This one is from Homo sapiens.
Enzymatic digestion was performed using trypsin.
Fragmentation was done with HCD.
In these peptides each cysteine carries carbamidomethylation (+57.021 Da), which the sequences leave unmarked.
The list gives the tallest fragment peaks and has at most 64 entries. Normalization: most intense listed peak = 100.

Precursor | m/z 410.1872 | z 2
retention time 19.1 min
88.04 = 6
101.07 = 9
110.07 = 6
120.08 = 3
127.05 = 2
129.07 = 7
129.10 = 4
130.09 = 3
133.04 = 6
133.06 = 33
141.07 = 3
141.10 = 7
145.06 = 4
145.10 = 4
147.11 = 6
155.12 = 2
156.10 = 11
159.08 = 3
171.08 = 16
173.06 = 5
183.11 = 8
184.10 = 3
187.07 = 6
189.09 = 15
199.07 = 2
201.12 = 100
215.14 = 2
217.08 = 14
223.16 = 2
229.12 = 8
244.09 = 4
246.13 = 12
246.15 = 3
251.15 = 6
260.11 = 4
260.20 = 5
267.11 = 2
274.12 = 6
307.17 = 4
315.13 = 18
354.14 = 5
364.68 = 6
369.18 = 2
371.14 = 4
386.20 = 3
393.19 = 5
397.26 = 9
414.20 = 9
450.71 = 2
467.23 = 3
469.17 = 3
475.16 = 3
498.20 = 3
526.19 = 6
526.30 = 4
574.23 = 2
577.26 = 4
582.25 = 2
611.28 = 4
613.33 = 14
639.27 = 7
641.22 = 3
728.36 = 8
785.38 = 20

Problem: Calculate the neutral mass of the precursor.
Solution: 818.360 Da, i.e. (m/z − 1.00728) × 2.

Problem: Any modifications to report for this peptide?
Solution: The answer is no.

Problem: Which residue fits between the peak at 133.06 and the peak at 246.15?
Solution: Taking the difference yields 113.09, in agreement with leucine or isoleucine (L/I), residue mass 113.08.

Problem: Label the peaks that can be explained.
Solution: 133.06 -> y(1) | 246.15 -> y(2) | 187.07 -> b(2) | 315.13 -> b(3) | 414.20 -> b(4) | 574.23 -> b(5) | 229.12 -> y(2)-NH3 | 159.08 -> a(2) | 386.20 -> a(4) | 88.04 -> imm. D | 101.07 -> imm. Q | 133.04 -> imm. C(cam)

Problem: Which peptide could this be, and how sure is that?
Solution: ADQVCIN
Conf.: probable
Not ruled out: none

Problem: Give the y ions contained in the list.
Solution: y1 and y2.